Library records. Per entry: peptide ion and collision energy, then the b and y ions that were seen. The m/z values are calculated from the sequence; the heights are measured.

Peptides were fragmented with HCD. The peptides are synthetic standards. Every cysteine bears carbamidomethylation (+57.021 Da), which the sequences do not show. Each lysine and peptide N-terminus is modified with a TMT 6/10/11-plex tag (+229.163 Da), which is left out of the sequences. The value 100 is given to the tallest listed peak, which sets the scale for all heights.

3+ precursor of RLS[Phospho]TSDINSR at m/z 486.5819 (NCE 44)
175.119 ... 66 y(1)
193.639 ... 98 b(1)^2
250.181 ... 9 b(2)^2
262.151 ... 26 y(2)
376.194 ... 67 y(3)
386.271 ... 15 b(1)
485.234 ... 6 b(6)^2
489.278 ... 100 y(4)
499.355 ... 5 b(2)
604.305 ... 34 y(5)
691.337 ... 26 y(6)
792.385 ... 10 y(7)

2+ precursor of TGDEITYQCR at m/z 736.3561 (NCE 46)
175.119 ... 44 y(1)
331.218 ... 14 b(1)
335.150 ... 13 y(2)
388.239 ... 8 b(2)
463.208 ... 8 y(3)
503.266 ... 91 b(3)
626.271 ... 10 y(4)
632.309 ... 100 b(4)
727.319 ... 7 y(5)
745.393 ... 26 b(5)
840.403 ... 9 y(6)
846.441 ... 13 b(6)
969.446 ... 15 y(7)
1009.504 ... 1 b(7)
1084.473 ... 1 y(8)
1141.494 ... 3 y(9)

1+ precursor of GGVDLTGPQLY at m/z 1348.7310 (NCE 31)
287.192 ... 3 b(1)
344.213 ... 4 b(2)
443.282 ... 11 b(3)
520.277 ... 4 y(4)
558.308 ... 100 b(4)
577.298 ... 2 y(5)
671.393 ... 39 b(5)
678.346 ... 2 y(6)
772.440 ... 50 b(6)
829.462 ... 37 b(7)
926.514 ... 4 b(8)
1054.573 ... 30 b(9)
1167.657 ... 20 b(10)

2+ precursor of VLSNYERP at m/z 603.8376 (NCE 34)
116.071 ... 21 y(1)
272.172 ... 34 y(2)
329.239 ... 42 b(1)
401.214 ... 3 y(3)
442.323 ... 25 b(2)
529.355 ... 11 b(3)
546.306 ... 100 b(7)^2
564.278 ... 4 y(4)
643.398 ... 38 b(4)
678.321 ... 4 y(5)
765.353 ... 16 y(6)
806.461 ... 21 b(5)
878.437 ... 39 y(7)
935.504 ... 29 b(6)

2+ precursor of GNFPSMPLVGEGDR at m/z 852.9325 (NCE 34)
175.119 ... 100 y(1)
287.192 ... 25 b(1)
347.167 ... 50 y(3)
401.235 ... 75 b(2)
533.231 ... 33 y(5)
548.303 ... 83 b(3)
632.300 ... 8 y(6)
732.388 ... 33 b(5)
842.437 ... 50 y(8)
863.428 ... 67 b(6)
973.477 ... 8 y(9)
1060.509 ... 8 y(10)
1073.565 ... 17 b(8)
1157.562 ... 75 y(11)
1172.634 ... 17 b(9)
1304.630 ... 8 y(12)
1530.746 ... 8 b(13)

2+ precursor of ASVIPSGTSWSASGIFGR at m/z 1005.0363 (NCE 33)
175.119 ... 4 y(1)
232.140 ... 2 y(2)
301.207 ... 17 b(1)
379.209 ... 3 y(3)
388.239 ... 24 b(2)
487.308 ... 72 b(3)
492.293 ... 1 y(4)
549.314 ... 2 y(5)
600.392 ... 100 b(4)
636.346 ... 2 y(6)
697.445 ... 1 b(5)
705.344 ... 4 y(14)^2
707.383 ... 2 y(7)
761.886 ... 1 y(15)^2
784.477 ... 2 b(6)
794.416 ... 3 y(8)
841.498 ... 1 b(7)
942.546 ... 2 b(8)
980.495 ... 2 y(9)
1029.578 ... 3 b(9)
1067.527 ... 2 y(10)
1168.575 ... 2 y(11)
1225.596 ... 3 y(12)
1302.689 ... 1 b(11)
1312.628 ... 2 y(13)
1373.726 ... 1 b(12)
1409.681 ... 45 y(14)
1522.765 ... 7 y(15)
1621.833 ... 1 y(16)
1708.865 ... 3 y(17)

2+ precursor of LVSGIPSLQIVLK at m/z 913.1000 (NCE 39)
343.254 ... 68 b(1)
376.276 ... 59 y(1)
442.323 ... 43 b(2)
489.360 ... 47 y(2)
529.355 ... 26 b(3)
563.873 ... 2 y(8)^2
586.376 ... 100 b(4)
588.428 ... 37 y(3)
699.460 ... 94 b(5)
701.512 ... 16 y(4)
829.571 ... 11 y(5)
883.545 ... 9 b(7)
942.655 ... 5 y(6)
996.629 ... 7 b(8)
1029.687 ... 4 y(7)
1124.688 ... 11 b(9)
1126.740 ... 53 y(8)
1237.772 ... 6 b(10)
1239.824 ... 2 y(9)
1296.845 ... 4 y(10)
1336.840 ... 6 b(11)
1383.877 ... 8 y(11)
1449.924 ... 2 b(12)
1482.946 ... 4 y(12)

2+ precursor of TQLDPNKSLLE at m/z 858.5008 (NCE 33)
331.218 ... 10 b(1)
459.276 ... 12 b(2)
572.361 ... 8 b(3)
628.374 ... 10 b(7)^2
671.890 ... 18 b(8)^2
687.387 ... 100 b(4)
728.432 ... 34 b(9)^2
784.974 ... 41 b(10)^2
818.518 ... 5 y(5)
898.483 ... 2 b(6)
1029.614 ... 72 y(7)
1144.641 ... 6 y(8)
1257.725 ... 5 y(9)
1385.784 ... 3 y(10)

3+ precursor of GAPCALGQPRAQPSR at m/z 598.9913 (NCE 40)
175.119 ... 100 y(1)
287.192 ... 16 b(1)
358.229 ... 31 b(2)
359.204 ... 16 y(3)
406.230 ... 4 y(7)^2
487.262 ... 6 y(4)
555.312 ... 5 y(10)^2
558.299 ... 13 y(5)
590.831 ... 5 y(11)^2
615.312 ... 23 b(4)
619.337 ... 9 b(10)^2
686.349 ... 42 b(5)
718.885 ... 12 b(12)^2
719.373 ... 22 y(13)^2
799.433 ... 10 b(6)
810.928 ... 14 b(14)^2
856.455 ... 10 b(7)
984.513 ... 7 b(8)

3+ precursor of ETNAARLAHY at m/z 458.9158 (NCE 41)
182.081 ... 12 y(1)
319.140 ... 9 y(2)
359.213 ... 15 b(1)
390.177 ... 2 y(3)
436.743 ... 100 b(6)^2
460.260 ... 12 b(2)
493.285 ... 25 b(7)^2
528.804 ... 15 b(8)^2
574.303 ... 24 b(3)
597.333 ... 3 b(9)^2
645.341 ... 24 b(4)
659.362 ... 1 y(5)
716.378 ... 21 b(5)
730.399 ... 2 y(6)
801.437 ... 3 y(7)
872.479 ... 7 b(6)
915.480 ... 2 y(8)
985.563 ... 1 b(7)
1016.527 ... 3 y(9)
1056.600 ... 3 b(8)

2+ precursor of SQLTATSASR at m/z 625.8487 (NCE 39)
175.119 ... 100 y(1)
262.151 ... 12 y(2)
317.202 ... 57 b(1)
333.188 ... 9 y(3)
420.220 ... 14 y(4)
445.261 ... 67 b(2)
521.268 ... 15 y(5)
558.345 ... 53 b(3)
592.305 ... 21 y(6)
659.393 ... 51 b(4)
693.353 ... 38 y(7)
730.430 ... 39 b(5)
806.437 ... 30 y(8)
831.477 ... 26 b(6)
918.509 ... 21 b(7)
934.495 ... 23 y(9)
989.547 ... 12 b(8)
1076.578 ... 23 b(9)